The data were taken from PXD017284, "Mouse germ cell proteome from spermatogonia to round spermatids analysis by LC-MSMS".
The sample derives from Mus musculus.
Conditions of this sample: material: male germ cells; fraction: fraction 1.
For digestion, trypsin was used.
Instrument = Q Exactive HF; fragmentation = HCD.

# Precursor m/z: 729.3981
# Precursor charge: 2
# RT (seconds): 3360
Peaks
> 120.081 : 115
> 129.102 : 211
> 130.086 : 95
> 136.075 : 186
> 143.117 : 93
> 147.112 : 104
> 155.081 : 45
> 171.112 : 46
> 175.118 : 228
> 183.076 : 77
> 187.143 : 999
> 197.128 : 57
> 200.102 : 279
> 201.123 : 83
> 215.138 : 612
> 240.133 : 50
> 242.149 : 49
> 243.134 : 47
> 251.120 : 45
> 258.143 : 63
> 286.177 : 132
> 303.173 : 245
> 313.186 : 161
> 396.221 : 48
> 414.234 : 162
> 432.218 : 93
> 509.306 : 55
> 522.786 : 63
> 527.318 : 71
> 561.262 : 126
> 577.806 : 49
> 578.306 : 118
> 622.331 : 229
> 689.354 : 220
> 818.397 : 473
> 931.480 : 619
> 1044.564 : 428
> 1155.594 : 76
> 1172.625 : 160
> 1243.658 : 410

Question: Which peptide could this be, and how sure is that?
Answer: TIAQLIEKEEQR [0.99]

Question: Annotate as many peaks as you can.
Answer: 187.143 (a2+); 931.480 (y7+); 215.138 (b2+); 818.397 (y6+); 1044.564 (y8+); 1243.658 (y10+); 200.102 (internal AQ); 303.173 (y2+); 622.331 (y10++); 175.118 (y1+); 689.354 (y5+); 414.234 (b4+); 313.186 (internal IAQ); 1172.625 (y9+); 286.177 (b3+); 561.262 (y4+); 432.218 (y3+); 1155.594 (y9-NH3+); 527.318 (b5+); 522.786 (y8++); 258.143 (internal EK); 197.128 (b2-H2O+); 509.306 (b5-H2O+); 240.133 (internal EK-H2O); 577.806 (y9-H2O++); 242.149 (internal QL); 396.221 (b4-H2O+); 243.134 (internal IE)

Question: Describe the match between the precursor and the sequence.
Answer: The deviation from the calculated m/z of 729.4016 is -4.7 ppm.

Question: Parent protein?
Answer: Protein CIP2A (Cip2a, Q8BWY9), residues 778 to 789.